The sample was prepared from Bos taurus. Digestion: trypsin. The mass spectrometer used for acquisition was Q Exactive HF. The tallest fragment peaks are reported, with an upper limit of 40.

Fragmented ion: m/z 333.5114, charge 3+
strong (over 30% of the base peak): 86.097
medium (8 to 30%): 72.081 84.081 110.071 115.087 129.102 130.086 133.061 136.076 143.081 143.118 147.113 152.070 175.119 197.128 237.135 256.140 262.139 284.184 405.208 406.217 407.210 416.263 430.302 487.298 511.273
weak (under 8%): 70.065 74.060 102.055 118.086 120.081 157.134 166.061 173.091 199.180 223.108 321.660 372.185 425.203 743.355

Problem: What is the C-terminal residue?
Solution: Residue: arginine (R).

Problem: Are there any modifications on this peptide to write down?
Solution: The answer is no.

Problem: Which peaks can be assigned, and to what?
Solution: 175.119: y1 +R; 511.273: y4 +HQA; 256.140: y4²⁺; 321.660: y5²⁺ +M; 743.355: y6 +T; 372.185: y6²⁺; 143.081: b2 +AA; 115.087: a2; 74.060: immonium T; 86.097: immonium L/I; 110.071: immonium H

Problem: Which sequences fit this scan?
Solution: {"AALTMHQAR": 0.99}

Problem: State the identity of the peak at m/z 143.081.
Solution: The peak at m/z 143.081 is assigned to b2, which represents the first 2 residues (AA), charge 1+.

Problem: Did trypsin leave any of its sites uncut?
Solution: No missed cleavages.